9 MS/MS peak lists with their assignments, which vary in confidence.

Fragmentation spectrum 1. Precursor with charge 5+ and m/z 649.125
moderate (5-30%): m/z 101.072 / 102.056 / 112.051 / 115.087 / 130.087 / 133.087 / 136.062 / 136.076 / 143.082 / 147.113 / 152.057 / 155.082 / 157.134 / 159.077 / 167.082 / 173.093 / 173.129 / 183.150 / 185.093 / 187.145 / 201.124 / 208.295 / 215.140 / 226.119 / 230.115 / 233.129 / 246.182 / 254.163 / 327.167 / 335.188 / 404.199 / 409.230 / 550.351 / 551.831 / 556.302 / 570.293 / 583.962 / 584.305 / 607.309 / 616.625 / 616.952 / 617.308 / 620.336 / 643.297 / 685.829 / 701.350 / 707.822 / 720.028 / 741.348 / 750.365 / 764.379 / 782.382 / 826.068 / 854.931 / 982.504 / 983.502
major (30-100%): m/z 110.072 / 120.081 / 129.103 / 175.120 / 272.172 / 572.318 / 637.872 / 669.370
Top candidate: AATTVLLS[Phospho]PGAAGSPSAPLQGQMHTAQAHHPR selected as M+1
Match probability: 30%
Other contenders: AATTVLLSPGAAGS[Phospho]PSAPLQGQMHTAQAHHPR selected as M+1 - 15%; AAT[Phospho]TVLLSPGAAGSPSAPLQGQMHTAQAHHPR selected as M+1 - 5%; AATT[Phospho]VLLSPGAAGSPSAPLQGQMHTAQAHHPR selected as M+1 - 5%; another sequence or form - 45%
Too few site-determining ions to place the modification firmly.
Observed mass: 3240.589 Da (M+1 peak)
Peaks accounted for (best match):
101.072 → Imm-Q
110.072 → Imm-H
115.087 → a2
143.082 → b2
175.120 → y1
226.119 → b3-H2O
254.163 → y2-H2O
272.172 → y2
327.167 → b4-H2O
409.230 → y3
570.293 → y15+++
685.829 → y12++
741.348 → y13-NH3++
854.931 → y15++
982.504 → y18++

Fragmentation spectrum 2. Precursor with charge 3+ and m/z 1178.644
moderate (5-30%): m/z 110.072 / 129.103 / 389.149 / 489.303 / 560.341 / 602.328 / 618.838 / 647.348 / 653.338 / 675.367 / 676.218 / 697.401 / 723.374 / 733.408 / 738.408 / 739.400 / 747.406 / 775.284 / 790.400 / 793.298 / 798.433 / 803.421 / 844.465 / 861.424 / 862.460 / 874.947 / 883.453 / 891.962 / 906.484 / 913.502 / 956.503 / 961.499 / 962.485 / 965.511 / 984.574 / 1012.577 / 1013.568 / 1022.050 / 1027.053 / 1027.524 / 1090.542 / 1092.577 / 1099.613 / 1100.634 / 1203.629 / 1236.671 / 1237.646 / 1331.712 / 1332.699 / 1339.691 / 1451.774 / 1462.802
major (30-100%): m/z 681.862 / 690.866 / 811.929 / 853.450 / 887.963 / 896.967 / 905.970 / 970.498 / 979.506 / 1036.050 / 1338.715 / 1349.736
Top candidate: SSASLRPLTVSHGSLETSFLIPTGLHFHATQLK selected as M+1
Match probability: 99%
PTMs: none | Molecular formula: C159H254N44O47 | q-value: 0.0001 | Protein: Fatty acid synthase subunit beta (cel-2, V5IMJ4) | Location: 17-49 | Species: Neurospora crassa | Observed mass: 3532.910 Da (M+1 peak)
Peaks accounted for:
110.072 → Imm-H
129.103 → y1-H2O
489.303 → y4
560.341 → y5
602.328 → b6
618.838 → b12++
647.348 → b13++
653.338 → int. PTGLHF
675.367 → y12++
681.862 → b14-H2O++
690.866 → b14++
697.401 → y6
738.408 → b15-H2O++
747.406 → b15++
803.421 → b16-NH3++
811.929 → b16++
844.465 → y7
853.450 → b17-H2O++
862.460 → b17++
896.967 → b18-H2O++
905.970 → b18++
913.502 → b9
970.498 → b19-H2O++
979.506 → b19++
1012.577 → b10
1027.053 → b20-H2O++
1027.524 → b20-NH3++
1036.050 → b20++
1092.577 → b21++
1099.613 → b11
1236.671 → b12
1331.712 → y12-H2O
1332.699 → y12-NH3
1349.736 → y12
1462.802 → y13

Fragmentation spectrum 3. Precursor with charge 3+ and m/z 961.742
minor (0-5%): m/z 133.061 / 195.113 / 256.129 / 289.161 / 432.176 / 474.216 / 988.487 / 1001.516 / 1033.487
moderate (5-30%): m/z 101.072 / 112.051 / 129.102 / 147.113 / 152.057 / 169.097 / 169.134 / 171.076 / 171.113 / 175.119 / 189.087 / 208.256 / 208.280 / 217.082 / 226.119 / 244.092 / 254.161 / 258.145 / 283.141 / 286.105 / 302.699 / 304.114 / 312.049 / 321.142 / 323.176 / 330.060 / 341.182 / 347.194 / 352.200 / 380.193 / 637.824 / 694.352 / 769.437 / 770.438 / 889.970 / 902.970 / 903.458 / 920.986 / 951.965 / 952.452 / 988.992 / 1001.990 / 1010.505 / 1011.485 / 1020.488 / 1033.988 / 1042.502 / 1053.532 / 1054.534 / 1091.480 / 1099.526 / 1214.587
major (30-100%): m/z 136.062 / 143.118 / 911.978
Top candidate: unidentified
Observed mass: 2882.204 Da

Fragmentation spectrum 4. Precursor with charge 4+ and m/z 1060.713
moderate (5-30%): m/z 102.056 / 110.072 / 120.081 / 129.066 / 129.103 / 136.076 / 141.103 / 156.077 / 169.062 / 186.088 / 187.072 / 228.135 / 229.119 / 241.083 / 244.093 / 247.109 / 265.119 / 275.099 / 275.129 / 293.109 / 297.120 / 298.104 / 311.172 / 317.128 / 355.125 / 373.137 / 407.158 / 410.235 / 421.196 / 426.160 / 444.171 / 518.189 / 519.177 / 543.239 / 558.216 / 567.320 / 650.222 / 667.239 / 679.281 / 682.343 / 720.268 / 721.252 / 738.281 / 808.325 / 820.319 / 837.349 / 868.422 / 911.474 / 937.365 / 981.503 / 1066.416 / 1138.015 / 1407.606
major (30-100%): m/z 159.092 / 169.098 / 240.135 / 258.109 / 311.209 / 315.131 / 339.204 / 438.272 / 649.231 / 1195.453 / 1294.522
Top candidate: EYENMAVEVEGQEGADAAAPAAVVEDWLVEEEEEEGAHH selected as M+1
Match probability: 85%
Other contenders: another sequence or form - 15%
PTMs: none | Molecular formula: C180H264N46O71S | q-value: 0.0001 | Protein: ATP synthase subunit H (NCU03199, Q7SGX0) | Location: 86-124 | Species: Neurospora crassa | Observed mass: 4238.823 Da (M+1 peak)
Peaks accounted for:
102.056 → a1
110.072 → Imm-H
129.066 → int. GA
136.076 → Imm-Y
141.103 → int. AP-CO
156.077 → y1
159.092 → Imm-W
169.062 → int. EG-H2O
169.098 → int. AP
186.088 → int. GQ
187.072 → int. EG
229.119 → int. VE
240.135 → int. AAP
244.093 → int. EN
258.109 → int. QE
265.119 → a2
297.120 → int. EGQ-H2O
311.172 → int. AAAP
315.131 → int. EGQ
317.128 → int. NMA
339.204 → int. PAAV
373.137 → int. EGAD
407.158 → int. YEN
421.196 → y4
438.272 → int. PAAVV
444.171 → int. EGQE
518.189 → b4-H2O
519.177 → b4-NH3
649.231 → b5-H2O
667.239 → b5
679.281 → y6
720.268 → b6-H2O
721.252 → b6-NH3
738.281 → b6
808.325 → y7
820.319 → b7-NH3
837.349 → b7
937.365 → y8
1066.416 → y9
1138.015 → y20++
1195.453 → y10
1294.522 → y11
1407.606 → y12

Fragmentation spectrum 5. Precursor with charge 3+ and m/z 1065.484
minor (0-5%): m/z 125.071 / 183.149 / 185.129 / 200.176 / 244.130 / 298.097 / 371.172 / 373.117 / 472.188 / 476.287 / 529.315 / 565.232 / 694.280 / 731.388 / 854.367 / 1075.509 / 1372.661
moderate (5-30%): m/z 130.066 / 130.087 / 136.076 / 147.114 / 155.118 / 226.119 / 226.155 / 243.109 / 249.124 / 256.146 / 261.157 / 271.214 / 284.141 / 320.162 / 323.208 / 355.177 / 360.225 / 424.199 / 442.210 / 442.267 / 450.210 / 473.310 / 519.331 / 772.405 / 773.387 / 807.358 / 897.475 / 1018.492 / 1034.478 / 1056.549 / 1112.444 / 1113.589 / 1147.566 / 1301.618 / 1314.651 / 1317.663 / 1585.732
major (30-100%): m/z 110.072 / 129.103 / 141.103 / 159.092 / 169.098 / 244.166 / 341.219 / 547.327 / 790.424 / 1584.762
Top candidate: APWSMDDNLVHC[Carbamidomethyl]SYEAGILEDPNHTPPK selected as M+1
Match probability: 85%
Other contenders: APWSMDDN[Deamidated]LVHC[Carbamidomethyl]SYEAGILEDPNHTPPK - 5%
Either deamidation, or the instrument picked a heavier isotope.
PTMs: carbamidomethylation on C12 | Molecular formula: C139H205N37O46S2 | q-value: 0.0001 | Protein: Argininosuccinate synthase (arg-1, V5IPG7) | Location: 178-205 | Species: Neurospora crassa | Observed mass: 3193.430 Da (M+1 peak)
Peaks accounted for (best match):
110.072 → Imm-H
129.103 → y1-H2O
130.087 → y1-NH3
136.076 → Imm-Y
141.103 → a2
147.114 → y1
159.092 → Imm-W
169.098 → b2
226.155 → y2-H2O
244.166 → y2
256.146 → int. PW-CO
284.141 → int. PW
298.097 → int. HC[Carbamidomethyl]
323.208 → y3-H2O
341.219 → y3
355.177 → b3
371.172 → int. PWS
424.199 → b4-H2O
442.210 → b4
442.267 → y4
450.210 → int. PNHT
772.405 → y7-H2O
773.387 → y7-NH3
790.424 → y7
1034.478 → y9
1147.566 → y10
1317.663 → y12

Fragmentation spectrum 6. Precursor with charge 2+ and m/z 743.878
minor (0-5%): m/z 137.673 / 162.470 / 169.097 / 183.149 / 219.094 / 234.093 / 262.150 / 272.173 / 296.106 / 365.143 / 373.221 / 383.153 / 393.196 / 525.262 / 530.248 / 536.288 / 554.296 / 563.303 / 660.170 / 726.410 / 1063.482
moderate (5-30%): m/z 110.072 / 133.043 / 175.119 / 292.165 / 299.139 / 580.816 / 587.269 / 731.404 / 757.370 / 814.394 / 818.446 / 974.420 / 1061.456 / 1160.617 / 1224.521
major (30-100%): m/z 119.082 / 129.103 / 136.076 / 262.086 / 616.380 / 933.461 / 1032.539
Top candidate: YYKVDSDGKIE[Methyl]R
Match probability: 80%
Other contenders: YYKVDSDGK[Methyl]IER - 10%
Too few site-determining ions to place the modification firmly.
Protein: Ubiquitin-ribosomal protein eS31 fusion protein (ubi::crp-6, P14799) | Location: 105-116 | Species: Neurospora crassa | Observed mass: 1485.741 Da
Peaks accounted for (best match):
136.076 → Imm-Y
175.119 → y1
292.165 → int. YK
299.139 → a2
536.288 → b4-H2O
554.296 → b4
580.816 → y10++
616.380 → y5
731.404 → y6
818.446 → y7
933.461 → y8
1032.539 → y9
1160.617 → y10

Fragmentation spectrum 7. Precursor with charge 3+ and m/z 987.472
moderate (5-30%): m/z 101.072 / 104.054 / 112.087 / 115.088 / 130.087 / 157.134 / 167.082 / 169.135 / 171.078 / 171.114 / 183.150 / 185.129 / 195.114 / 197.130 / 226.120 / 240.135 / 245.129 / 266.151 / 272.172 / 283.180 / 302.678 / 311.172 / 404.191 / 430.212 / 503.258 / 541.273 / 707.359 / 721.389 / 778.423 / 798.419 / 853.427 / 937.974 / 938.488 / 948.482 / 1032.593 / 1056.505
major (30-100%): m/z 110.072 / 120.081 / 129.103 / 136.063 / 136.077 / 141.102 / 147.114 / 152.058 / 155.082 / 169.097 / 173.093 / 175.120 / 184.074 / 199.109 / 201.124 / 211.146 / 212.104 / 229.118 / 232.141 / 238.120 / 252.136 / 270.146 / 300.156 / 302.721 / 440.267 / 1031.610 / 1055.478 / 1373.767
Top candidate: S[Phospho]KMTPTAVPGGVTAVGGNGVMNGHGVVGDGR selected as M+1
Match probability: 35%
Other contenders: SKMT[Phospho]PTAVPGGVTAVGGNGVMNGHGVVGDGR selected as M+1 - 15%; another sequence or form - 50%
Too few site-determining ions to place the modification firmly.
Observed mass: 2959.394 Da (M+1 peak)
Peaks accounted for (best match):
104.054 → Imm-M
110.072 → Imm-H
112.087 → Imm-R-NH3
175.120 → y1
232.141 → y2
252.136 → y5++
404.191 → y4
430.212 → b4-H3PO4
503.258 → y5
798.419 → b8-H3PO4
853.427 → y9

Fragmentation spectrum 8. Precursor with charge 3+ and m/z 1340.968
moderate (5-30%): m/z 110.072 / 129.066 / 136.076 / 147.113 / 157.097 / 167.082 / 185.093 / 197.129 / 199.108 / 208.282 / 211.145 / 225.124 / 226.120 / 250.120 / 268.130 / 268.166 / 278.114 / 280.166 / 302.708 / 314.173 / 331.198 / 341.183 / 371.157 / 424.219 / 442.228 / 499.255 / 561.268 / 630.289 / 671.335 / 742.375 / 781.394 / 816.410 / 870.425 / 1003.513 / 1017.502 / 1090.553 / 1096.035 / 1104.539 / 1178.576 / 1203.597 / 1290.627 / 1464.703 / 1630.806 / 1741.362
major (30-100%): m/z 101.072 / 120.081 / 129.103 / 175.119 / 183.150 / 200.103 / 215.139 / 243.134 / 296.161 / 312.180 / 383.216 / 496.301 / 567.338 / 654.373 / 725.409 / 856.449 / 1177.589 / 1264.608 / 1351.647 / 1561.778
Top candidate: EIAQPTGDKTAAQFSVSPSTFQS[Phospho]PISSSSFMASALAHR selected as M+1
Match probability: 80%
Other contenders: EIAQPTGDKTAAQFSVSPS[Phospho]TFQSPISSSSFMASALAHR selected as M+1 - 5%
Too few site-determining ions to place the modification firmly.
Protein: 2-oxoglutarate reductase (NCU01439, Q7RWH3) | Location: 6-43 | Species: Neurospora crassa | Observed mass: 4019.882 Da (M+1 peak)
Peaks accounted for (best match):
101.072 → Imm-Q
110.072 → Imm-H
120.081 → Imm-F
157.097 → int. SP-CO
167.082 → int. SP-H2O
175.119 → y1
183.150 → int. PI-CO
185.093 → int. SP
199.108 → int. PT
200.103 → int. AQ
211.145 → int. PI
215.139 → a2
225.124 → b2-H2O
226.120 → int. QP
243.134 → b2
296.161 → b3-H2O
312.180 → y2
314.173 → b3
371.157 → int. PTGD
383.216 → y3
424.219 → b4-H2O
442.228 → b4
496.301 → y4
499.255 → int. PTGDK
561.268 → int. PSTFQ
567.338 → y5
654.373 → y6
725.409 → y7
781.394 → y15++
856.449 → y8
1003.513 → y9
1090.553 → y10
1096.035 → y21-H3PO4++
1177.589 → y11
1264.608 → y12
1351.647 → y13
1561.778 → y15
1630.806 → y16-H3PO4

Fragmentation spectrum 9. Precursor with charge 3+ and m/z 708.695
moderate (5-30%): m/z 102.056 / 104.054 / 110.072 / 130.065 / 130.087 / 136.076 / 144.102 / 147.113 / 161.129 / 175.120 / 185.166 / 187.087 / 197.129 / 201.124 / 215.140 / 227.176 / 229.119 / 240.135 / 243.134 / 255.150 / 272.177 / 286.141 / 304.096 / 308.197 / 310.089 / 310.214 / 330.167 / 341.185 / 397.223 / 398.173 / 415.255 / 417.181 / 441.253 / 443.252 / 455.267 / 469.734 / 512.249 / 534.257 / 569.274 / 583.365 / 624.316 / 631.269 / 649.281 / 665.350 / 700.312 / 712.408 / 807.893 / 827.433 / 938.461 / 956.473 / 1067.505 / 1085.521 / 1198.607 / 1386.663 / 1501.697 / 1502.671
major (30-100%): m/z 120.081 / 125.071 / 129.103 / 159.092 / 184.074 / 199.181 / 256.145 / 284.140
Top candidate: LLPWLDGMLEEDEK[Methyl]FFK
Match probability: 25%
Other contenders: LLPWLDGMLEEDEKFFK[Methyl] - 20%; LLPWLDGMLEEDE[Methyl]KFFK - 10%; another sequence or form - 45%
Too few site-determining ions to place the modification firmly.
Observed mass: 2123.063 Da
Peaks accounted for (best match):
102.056 → Imm-E
104.054 → Imm-M
120.081 → Imm-F
129.103 → y1-H2O
130.087 → y1-NH3
147.113 → y1
159.092 → Imm-W
199.181 → a2
227.176 → b2
286.141 → int. LDG
304.096 → int. DGM
397.223 → int. LPW
417.181 → int. LDGM
441.253 → y3
469.734 → y7-H2O++
512.249 → int. PWLD
534.257 → y8-H2O++
569.274 → int. PWLDG
583.365 → y4
700.312 → int. PWLDGM
712.408 → y5
807.893 → y13++
827.433 → y6
938.461 → y7-H2O
956.473 → y7
1067.505 → y8-H2O
1085.521 → y8
1198.607 → y9
1386.663 → y11
1501.697 → y12

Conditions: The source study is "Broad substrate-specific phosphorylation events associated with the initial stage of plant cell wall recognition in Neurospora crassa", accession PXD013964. Organism(s): Neurospora crassa. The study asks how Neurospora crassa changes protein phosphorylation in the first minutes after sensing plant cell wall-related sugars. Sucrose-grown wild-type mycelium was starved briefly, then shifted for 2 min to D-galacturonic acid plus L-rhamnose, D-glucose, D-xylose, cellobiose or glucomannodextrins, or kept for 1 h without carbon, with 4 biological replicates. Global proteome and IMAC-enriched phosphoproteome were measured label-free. The sample was digested using trypsin. The mass spectrometer used for acquisition was Q Exactive.